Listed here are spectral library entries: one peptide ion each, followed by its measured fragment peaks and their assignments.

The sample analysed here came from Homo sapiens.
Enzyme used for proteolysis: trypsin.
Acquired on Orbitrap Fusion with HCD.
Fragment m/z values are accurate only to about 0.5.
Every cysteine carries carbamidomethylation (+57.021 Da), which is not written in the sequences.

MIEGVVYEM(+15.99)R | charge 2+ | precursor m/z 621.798
1112.80	3,
1047.67	4,
999.57	10 [y8 isotope],
998.55	17 [y8],
935.61	30,
934.62	43,
916.65	4,
870.53	5 [y7 isotope],
869.51	11 [y7],
855.22	3,
812.51	3 [y6],
806.55	18,
805.59	21,
749.69	3,
748.49	4,
714.42	8 [y5 isotope],
713.45	17 [y5],
650.46	8,
649.45	19,
615.39	7 [y4 isotope],
614.33	13 [y4],
612.21	3,
600.23	4,
588.42	3,
559.35	3,
551.33	3,
550.38	13,
533.40	4,
532.49	4,
530.27	4 [b5],
524.34	3,
516.60	3,
477.07	3,
475.29	4,
451.36	4 [y3],
447.22	4,
431.24	5 [b4],
416.21	3,
410.47	3,
374.19	5 [b3],
328.15	4,
322.17	7 [y2],
300.19	4,
286.11	6,
270.24	3,
268.11	3,
258.14	8,
245.11	17 [b2],
243.21	5,
240.14	3,
223.16	3,
218.12	11,
217.13	100 [a2],
215.15	5,
187.13	6,
175.14	8 [y1],
173.20	4,
172.11	30,
171.15	3,
147.13	4,
143.11	4,
136.16	10 [Imm-Y],
130.11	3,
129.10	5
Estimated confidence: 0.99

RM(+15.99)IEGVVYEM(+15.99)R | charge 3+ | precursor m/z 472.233
713.37	26 [y5],
709.50	15,
708.53	26,
703.45	21 [b6 isotope],
702.38	58 [b6],
674.45	20,
650.38	21,
649.52	25,
638.36	24,
622.52	16,
615.33	20 [y4 isotope],
614.35	48 [y4],
611.49	16,
610.45	40,
604.44	29 [b5 isotope],
603.35	71 [b5],
551.41	30,
550.36	100,
546.23	26 [b4],
540.38	13,
539.33	39,
534.28	14,
511.42	16,
491.09	17,
470.18	15,
460.20	23,
458.97	17,
453.23	13,
451.30	31 [y3],
449.73	13,
443.95	19,
437.14	24,
426.97	28,
426.08	13,
423.05	14,
421.98	17,
417.23	26 [b3],
416.39	13,
409.82	20,
408.86	33,
402.85	15,
397.58	16,
389.55	25,
387.26	45,
381.43	27,
363.82	31,
337.74	16,
323.23	14,
322.17	14 [y2],
318.81	15,
276.02	18,
260.19	15,
258.19	47,
235.10	21,
213.05	17,
210.15	14,
175.01	42 [y1],
173.20	14,
171.17	13,
157.12	16 [y1-H2O],
147.02	22,
136.10	65 [Imm-Y],
130.05	20,
129.13	37 [a1]
Estimated confidence: 0.99

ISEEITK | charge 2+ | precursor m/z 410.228
707.41	46 [y6 isotope],
706.46	100 [y6],
689.32	7,
688.38	11 [y6-H2O],
620.37	9,
619.35	15 [y5],
601.39	8 [y5-H2O],
560.33	7,
521.40	8,
490.31	16 [y4],
482.19	8,
472.20	9,
459.06	15,
431.13	10,
414.35	7,
386.98	7,
377.76	7,
370.31	8,
366.19	7,
362.38	10,
361.27	27 [y3],
355.05	7,
353.36	8,
347.13	18,
346.15	77,
345.37	9,
344.37	9,
343.21	7 [y3-H2O],
328.14	7,
327.33	9,
326.15	8,
325.20	10,
314.83	8,
312.06	9,
273.46	7,
272.15	10,
259.14	13,
257.14	9,
249.14	9,
248.14	59 [y2],
243.19	7,
231.18	10,
230.12	18,
217.14	42,
216.45	8,
215.12	13,
213.06	8,
201.17	15 [b2],
199.15	11,
197.16	8,
195.10	13,
189.07	14,
187.06	10,
186.05	8,
181.09	7,
175.11	13,
173.11	32 [a2],
171.11	8,
166.12	7,
154.98	8,
147.15	36 [y1],
136.09	18,
130.13	18,
129.10	30 [y1-H2O]
Estimated confidence: 0.99

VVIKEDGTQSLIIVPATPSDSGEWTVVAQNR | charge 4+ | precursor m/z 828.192
1545.85	64 [y14],
1283.71	29 [b12],
1170.80	37 [y22++ or b11],
1076.77	30,
1048.67	39,
1041.78	30,
1040.68	31,
1039.57	37,
1028.60	44,
993.77	47,
985.95	30,
975.90	37,
974.78	40,
973.66	48 [y8],
952.63	34 [b9-H2O],
946.17	29,
909.13	40,
908.10	28 [y17++],
899.37	29 [y17-H2O++ or y17-NH3++],
876.12	41,
857.58	43,
856.55	30,
842.60	47 [b8],
825.03	38,
822.74	36,
806.95	34,
796.54	64,
788.61	29 [y7 isotope],
787.57	68 [y7],
774.25	36,
771.55	30,
769.52	30,
760.62	34,
741.65	34 [b7],
731.79	35,
717.34	38,
697.51	51,
696.64	32,
686.37	70 [y6],
658.39	30,
588.40	47,
587.48	76 [y5],
577.73	33,
576.93	71,
542.35	33,
529.36	59 [b10++],
520.43	73,
489.33	37 [y4 isotope],
488.27	100 [y4],
486.38	34,
417.34	39 [y3],
310.27	29,
270.15	46,
242.05	40,
227.17	32,
199.06	68,
175.10	31 [y1],
171.17	33 [a2],
169.07	48,
159.08	48 [Imm-W],
155.04	30,
136.08	43,
130.03	46,
129.08	43
Estimated confidence: 0.99

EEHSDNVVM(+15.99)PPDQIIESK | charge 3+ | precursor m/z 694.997
1174.60	11,
1173.64	11 [y10],
1057.50	9 [b9],
1028.59	22,
1027.65	70 [y9 isotope],
1026.62	98 [y9],
930.50	22,
929.55	27 [y8],
911.42	19 [b8 isotope],
910.46	31 [b8],
813.47	16,
812.44	49 [b7 isotope],
811.39	100 [b7],
795.34	8,
794.44	18 [b7-H2O isotope],
793.46	36 [b7-H2O],
784.37	10,
783.36	17 [a7],
766.54	9,
765.46	10,
717.58	14 [y6],
713.27	17 [b6 isotope],
712.28	50 [b6],
674.20	9,
667.45	8,
665.40	9,
664.39	10,
662.77	8,
652.18	8,
651.27	10,
598.27	10 [b5],
589.37	8 [y5],
588.31	10,
587.46	10 [y10++],
555.33	9,
552.51	11,
551.37	19,
523.38	14,
516.30	8,
514.78	23,
513.90	66 [y9++],
476.29	12 [y4],
465.40	17 [y8++],
454.22	11,
442.17	8,
438.13	14,
406.29	16 [b7++],
397.37	9,
396.20	9 [b3],
392.33	21,
383.40	11,
357.19	8,
341.22	9,
327.22	8,
255.17	9,
245.16	11,
234.12	26 [y2],
227.17	12,
217.07	8,
166.03	11,
147.14	12 [y1],
136.08	12,
130.12	9,
129.06	16
Estimated confidence: 0.99